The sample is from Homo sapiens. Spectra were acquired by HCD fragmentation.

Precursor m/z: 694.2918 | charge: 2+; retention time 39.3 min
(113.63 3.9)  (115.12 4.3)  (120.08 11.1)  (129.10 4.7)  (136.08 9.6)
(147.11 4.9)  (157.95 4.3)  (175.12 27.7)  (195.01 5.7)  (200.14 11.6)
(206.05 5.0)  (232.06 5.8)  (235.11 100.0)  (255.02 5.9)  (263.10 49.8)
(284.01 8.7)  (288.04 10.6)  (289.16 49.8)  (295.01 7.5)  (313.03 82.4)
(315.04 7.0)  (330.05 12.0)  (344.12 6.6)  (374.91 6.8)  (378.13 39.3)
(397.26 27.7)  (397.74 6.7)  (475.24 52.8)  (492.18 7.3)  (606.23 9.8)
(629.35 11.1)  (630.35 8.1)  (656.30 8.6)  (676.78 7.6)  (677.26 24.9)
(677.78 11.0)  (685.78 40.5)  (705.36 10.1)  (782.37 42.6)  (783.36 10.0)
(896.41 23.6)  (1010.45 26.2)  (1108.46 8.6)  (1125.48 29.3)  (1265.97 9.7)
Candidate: DFDNNSGYWNR (0.99)
Chemical formula: C60H78N18O21 | Error: +7.3 ppm
What each peak is:
* 120.08 = imm F
* 136.08 = imm Y
* 175.12 = y1
* 235.11 = a2
* 263.10 = b2
* 289.16 = y2
* 344.12 = int. DNN
* 378.13 = b3
* 475.24 = y3
* 492.18 = b4
* 685.78 = prec-NH3++
* 782.37 = y6
* 896.41 = y7
* 1010.45 = y8
* 1108.46 = y9-NH3
* 1125.48 = y9